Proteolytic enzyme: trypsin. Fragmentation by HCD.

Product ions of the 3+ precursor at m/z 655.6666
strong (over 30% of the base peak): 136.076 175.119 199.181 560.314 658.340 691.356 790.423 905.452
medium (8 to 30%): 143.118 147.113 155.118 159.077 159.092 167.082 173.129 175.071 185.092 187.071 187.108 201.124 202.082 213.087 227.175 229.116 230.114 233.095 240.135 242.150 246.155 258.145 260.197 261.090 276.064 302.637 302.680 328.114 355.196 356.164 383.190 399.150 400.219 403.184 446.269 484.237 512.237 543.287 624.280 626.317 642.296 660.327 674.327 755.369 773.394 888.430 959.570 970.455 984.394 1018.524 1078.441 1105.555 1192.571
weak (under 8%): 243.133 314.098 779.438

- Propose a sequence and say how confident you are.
  EMIQTGISSIDVMNSIAR (confidence 0.99)

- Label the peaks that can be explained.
  159.077 int. TG | 173.129 int. IS-CO | 175.071 int. SS | 175.119 y(1)+ | 201.124 int. IS | 202.082 int. NS | 229.116 int. ID | 230.114 int. QT | 233.095 a(2)+ | 240.135 int. GIS-H2O | 242.150 int. IQ | 246.155 y(2)+ | 258.145 int. GIS | 261.090 b(2)+ | 356.164 b(3)-H2O+ | 400.219 int. IQTG | 403.184 int. SSID | 446.269 y(4)+ | 543.287 y(5)-NH3+ | 560.314 y(5)+ | 642.296 b(6)-H2O+ | 674.327 y(6)-NH3+ | 691.356 y(6)+ | 755.369 b(7)-H2O+ | 773.394 b(7)+ | 790.423 y(7)+ | 888.430 y(8)-NH3+ | 905.452 y(8)+ | 1018.524 y(9)+ | 1105.555 y(10)+

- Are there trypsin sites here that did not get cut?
  The peptide contains none.

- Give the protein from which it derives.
  Vacuolar proton pump subunit B (EmuJ_001077900, A0A068YLI8), residues 157 to 174.